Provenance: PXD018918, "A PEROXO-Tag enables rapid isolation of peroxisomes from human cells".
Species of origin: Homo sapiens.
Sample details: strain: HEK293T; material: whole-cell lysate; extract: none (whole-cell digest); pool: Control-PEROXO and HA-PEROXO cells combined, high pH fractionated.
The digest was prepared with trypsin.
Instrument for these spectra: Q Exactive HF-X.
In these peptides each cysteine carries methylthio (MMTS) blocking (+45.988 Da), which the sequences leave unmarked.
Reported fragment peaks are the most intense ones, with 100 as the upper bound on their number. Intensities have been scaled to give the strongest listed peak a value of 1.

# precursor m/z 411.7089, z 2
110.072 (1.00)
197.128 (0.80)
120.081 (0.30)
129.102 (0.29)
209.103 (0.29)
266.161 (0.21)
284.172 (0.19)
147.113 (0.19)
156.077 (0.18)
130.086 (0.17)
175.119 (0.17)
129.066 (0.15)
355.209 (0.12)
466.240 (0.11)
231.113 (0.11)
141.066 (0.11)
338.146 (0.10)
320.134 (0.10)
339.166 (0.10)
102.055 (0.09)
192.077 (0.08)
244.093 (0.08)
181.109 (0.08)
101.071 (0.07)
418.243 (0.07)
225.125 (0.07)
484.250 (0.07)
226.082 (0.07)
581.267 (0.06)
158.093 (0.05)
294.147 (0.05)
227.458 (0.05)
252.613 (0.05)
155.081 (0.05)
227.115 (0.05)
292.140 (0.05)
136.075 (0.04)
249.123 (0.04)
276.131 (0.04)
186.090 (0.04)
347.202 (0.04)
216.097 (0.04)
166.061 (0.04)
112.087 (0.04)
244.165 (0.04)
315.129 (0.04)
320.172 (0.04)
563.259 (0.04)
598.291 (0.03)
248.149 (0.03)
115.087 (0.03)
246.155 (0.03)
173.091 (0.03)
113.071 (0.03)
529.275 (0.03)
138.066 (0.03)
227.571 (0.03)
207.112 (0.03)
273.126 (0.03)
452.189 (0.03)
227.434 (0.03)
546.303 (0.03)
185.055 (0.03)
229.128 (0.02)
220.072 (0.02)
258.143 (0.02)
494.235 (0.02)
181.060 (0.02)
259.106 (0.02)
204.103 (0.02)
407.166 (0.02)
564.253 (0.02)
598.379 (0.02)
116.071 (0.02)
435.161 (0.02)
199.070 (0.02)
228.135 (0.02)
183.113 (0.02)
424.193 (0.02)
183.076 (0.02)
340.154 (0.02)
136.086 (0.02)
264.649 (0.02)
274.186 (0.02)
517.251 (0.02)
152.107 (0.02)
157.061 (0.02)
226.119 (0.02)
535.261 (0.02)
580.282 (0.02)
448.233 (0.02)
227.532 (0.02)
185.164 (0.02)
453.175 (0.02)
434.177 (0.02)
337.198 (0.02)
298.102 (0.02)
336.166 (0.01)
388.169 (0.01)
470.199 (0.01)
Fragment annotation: imm Q at 101.07 | imm E at 102.06 | imm H at 110.07 | y1-H2O at 129.10 | y1-NH3 at 130.09 | y1 at 147.11 | int(AH-CO) at 181.11 | a2 at 197.13 | b2-H2O at 207.11 | int(AH) at 209.10 | int(NE-CO) at 216.10 | b2 at 225.13 | int(NE-H2O) at 226.08 | int(LN) at 228.14 | int(NE) at 244.09 | y2-H2O at 266.16 | y2 at 284.17 | int(NEA) at 315.13 | int(EAH-H2O) at 320.13 | y3-H2O at 337.20 | int(EAH) at 338.15 | b3 at 339.17 | y3 at 355.21 | int(NEAH) at 452.19 | y4-H2O at 466.24 | y4 at 484.25 | y5-H2O at 580.28 | y5-NH3 at 581.27 | y5 at 598.29
Interpretation: (pyro)-QLNEAHK 0.99
Modified residues: cyclisation to pyroglutamate on the N-terminus
Elemental formula: C35H55N11O12
Calculated mass: 821.4032 Da
Precursor mass error: +0.1 ppm
Share of listed intensity explained: 61%
Bonds covered: 5 of 6
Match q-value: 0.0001
From protein: Importin-7 (IPO7, O95373)
Location: 25-31
Order not shown by the fragments: Q1-L2